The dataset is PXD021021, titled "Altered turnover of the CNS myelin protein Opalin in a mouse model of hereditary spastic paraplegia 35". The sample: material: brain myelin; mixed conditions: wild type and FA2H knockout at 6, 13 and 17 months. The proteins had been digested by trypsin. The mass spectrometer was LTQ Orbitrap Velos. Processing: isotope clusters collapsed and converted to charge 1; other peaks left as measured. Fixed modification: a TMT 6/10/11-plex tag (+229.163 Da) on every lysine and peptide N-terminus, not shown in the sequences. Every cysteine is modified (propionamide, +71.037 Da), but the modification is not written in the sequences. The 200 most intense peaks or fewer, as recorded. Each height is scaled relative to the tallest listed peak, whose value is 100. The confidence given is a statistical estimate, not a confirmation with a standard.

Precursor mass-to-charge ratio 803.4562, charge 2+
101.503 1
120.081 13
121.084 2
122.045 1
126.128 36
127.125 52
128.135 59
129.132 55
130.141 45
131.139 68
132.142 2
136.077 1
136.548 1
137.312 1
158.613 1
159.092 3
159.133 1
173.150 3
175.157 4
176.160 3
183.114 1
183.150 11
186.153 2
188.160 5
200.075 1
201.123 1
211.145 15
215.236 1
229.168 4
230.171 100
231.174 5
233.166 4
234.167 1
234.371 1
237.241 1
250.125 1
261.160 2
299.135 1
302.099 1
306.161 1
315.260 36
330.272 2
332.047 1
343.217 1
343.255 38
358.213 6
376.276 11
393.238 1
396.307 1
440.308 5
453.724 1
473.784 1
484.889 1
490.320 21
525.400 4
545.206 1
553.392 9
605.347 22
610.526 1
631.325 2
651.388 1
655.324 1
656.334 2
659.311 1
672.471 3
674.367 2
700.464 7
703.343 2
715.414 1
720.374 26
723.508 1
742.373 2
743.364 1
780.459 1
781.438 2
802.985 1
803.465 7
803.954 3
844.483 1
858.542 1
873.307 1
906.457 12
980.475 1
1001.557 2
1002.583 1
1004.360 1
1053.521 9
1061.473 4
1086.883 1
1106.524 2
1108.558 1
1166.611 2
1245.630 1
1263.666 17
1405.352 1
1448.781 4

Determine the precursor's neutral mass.
With 1.00728 as the proton mass, (m/z − 1.00728) × 2 = 1604.898 Da.

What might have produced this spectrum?
LPLFWN[Deamidated]DNK
Posterior probability: 0.99

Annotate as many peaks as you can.
mz,ion
120.08,F immonium
121.08,F immonium M+1
126.13,reporter ion
127.13,reporter ion
128.14,reporter ion
129.13,reporter ion
130.14,reporter ion
131.14,reporter ion
132.14,reporter ion M+1
159.09,W immonium
183.15,internal-PL-CO
211.15,internal-PL
230.17,cleaved tag
231.17,cleaved tag M+1
233.17,internal-LF-CO
234.17,internal-LF-CO M+1
261.16,internal-LF
315.26,a1
343.26,b1
358.21,internal-PLF
376.28,y1
440.31,b2
490.32,y2
525.40,a3
553.39,b3
605.35,y3
700.46,b4
703.34,y4-NH3
720.37,y4
906.46,y5
1053.52,y6
1166.61,y7
1263.67,y8